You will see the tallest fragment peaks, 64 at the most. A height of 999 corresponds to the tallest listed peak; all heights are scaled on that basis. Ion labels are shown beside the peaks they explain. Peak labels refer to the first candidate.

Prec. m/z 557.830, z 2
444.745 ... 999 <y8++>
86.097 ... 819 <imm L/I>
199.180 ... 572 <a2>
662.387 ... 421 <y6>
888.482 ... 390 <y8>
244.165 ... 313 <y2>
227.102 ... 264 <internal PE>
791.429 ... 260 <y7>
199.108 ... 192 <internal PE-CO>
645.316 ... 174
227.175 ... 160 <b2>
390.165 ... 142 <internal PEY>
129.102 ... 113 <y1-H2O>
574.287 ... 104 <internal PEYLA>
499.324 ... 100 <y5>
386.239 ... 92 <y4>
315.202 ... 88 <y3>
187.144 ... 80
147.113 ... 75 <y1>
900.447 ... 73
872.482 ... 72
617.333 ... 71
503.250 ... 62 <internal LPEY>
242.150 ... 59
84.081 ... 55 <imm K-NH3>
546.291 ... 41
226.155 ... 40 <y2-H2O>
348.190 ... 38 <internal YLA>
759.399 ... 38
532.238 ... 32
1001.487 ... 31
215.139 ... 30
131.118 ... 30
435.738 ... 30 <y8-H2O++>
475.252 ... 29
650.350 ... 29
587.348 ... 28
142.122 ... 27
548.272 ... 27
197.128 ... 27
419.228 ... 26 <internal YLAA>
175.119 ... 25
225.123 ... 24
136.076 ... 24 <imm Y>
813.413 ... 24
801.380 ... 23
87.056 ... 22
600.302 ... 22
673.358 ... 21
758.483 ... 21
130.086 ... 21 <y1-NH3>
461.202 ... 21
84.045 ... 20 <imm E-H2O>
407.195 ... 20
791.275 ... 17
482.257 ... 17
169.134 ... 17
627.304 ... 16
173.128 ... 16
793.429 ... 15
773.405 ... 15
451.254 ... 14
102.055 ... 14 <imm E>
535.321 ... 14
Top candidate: LLPEYLAAPK 0.99
PTMs: none | Chemical formula: C54H87N11O14 | Theoretical neutral mass: 1113.6434 Da | Share of listed intensity explained: 81% | Bond coverage: 8 of 9 | Order taken from the database: none

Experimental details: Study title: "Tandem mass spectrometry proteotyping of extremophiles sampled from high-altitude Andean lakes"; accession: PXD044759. Sample details: organism: unclassified Chromatiaceae bacterium; strain: isolate SS13; material: cells. Protein cleavage by trypsin. Spectrometer: Q Exactive HF.